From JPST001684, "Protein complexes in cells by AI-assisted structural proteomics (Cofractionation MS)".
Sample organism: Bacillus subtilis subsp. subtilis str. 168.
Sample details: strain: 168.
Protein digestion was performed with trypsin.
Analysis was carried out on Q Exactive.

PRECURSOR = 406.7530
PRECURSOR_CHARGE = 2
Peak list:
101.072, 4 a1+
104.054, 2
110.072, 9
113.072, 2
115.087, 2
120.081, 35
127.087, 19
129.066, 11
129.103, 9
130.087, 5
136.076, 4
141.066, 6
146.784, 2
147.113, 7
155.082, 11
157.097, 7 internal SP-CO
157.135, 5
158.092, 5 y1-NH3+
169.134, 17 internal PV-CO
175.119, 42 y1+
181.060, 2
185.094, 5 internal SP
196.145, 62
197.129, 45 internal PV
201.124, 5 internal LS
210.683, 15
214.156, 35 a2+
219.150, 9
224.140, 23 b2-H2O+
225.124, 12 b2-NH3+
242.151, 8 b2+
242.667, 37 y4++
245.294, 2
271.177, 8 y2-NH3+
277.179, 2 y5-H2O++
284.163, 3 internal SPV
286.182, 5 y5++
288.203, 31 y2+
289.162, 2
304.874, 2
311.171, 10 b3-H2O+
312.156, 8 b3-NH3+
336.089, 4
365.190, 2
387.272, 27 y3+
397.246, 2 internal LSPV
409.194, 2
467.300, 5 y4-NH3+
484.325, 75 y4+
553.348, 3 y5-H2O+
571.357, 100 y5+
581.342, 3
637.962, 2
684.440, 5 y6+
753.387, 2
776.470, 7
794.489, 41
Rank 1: QLSPVLR
How sure: 99%
Modifications: none
Chemical formula: C36H65N11O10
Mass error: -0.2 ppm
Explained intensity: 65%
Bond coverage: 6 of 6
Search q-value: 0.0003
Species: Bacillus subtilis
Precursor neutral mass: 811.491 Da